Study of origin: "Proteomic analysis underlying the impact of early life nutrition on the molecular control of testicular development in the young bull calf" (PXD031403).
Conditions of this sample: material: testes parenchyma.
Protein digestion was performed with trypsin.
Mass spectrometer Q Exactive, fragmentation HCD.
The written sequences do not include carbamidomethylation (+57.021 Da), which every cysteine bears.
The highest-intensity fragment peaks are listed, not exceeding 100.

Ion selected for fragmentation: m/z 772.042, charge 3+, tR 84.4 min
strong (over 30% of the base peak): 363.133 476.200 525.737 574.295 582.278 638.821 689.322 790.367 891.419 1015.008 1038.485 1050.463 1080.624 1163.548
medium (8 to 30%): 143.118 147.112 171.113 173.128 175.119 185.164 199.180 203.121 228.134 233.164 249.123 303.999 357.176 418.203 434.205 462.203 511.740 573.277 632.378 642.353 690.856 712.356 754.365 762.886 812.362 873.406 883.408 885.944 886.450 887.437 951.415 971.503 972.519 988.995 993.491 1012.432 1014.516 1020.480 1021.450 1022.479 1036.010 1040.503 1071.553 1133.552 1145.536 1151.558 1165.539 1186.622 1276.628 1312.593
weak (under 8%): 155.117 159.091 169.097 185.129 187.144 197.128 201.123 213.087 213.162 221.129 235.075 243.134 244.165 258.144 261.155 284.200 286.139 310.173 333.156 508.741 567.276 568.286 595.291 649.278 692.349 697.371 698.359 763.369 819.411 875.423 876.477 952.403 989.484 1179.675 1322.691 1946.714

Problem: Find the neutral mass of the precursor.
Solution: M = (m/z − 1.00728) × 3 = 2313.104 Da.

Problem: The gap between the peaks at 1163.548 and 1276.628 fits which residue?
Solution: The gap amounts to 113.080; the matching residue is leucine or isoleucine (L/I) at residue mass 113.084.

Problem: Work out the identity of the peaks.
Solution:
| m/z | ion |
|---|---|
| 175.12 | y1 +R |
| 418.20 | y3 +NE |
| 574.30 | y5 +GV |
| 689.32 | y6 +D |
| 790.37 | y7 +T |
| 891.42 | y8 +T |
| 1038.49 | y9 +F |
| 1151.56 | y10 +L |
| 476.20 | b8++ |
| 1050.46 | b9 +V |
| 525.74 | b9++ |
| 1163.55 | b10 +L |
| 582.28 | b10++ |
| 1276.63 | b11 +L |
| 638.82 | b11++ |
| 712.36 | b12++ +F |
| 762.89 | b13++ +T |
| 873.41 | y8-H2O |
| 1020.48 | y9-H2O |
| 1021.45 | y9-NH3 |
| 1133.55 | y10-H2O |
| 567.28 | y10-H2O++ |
| 1145.54 | b10-H2O |
| 573.28 | b10-H2O++ |
| 143.12 | int. LG-CO |
| 171.11 | int. LG |
| 185.16 | int. VL-CO |
| 213.16 | int. VL |
| 221.13 | int. FT-CO |
| 249.12 | int. FT |

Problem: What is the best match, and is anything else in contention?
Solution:
- FHDHLGEDVLLFTTDGVNER: almost certain, 99%

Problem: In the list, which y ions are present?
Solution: y1, y3, y5, y6, y7, y8, y9 and y10.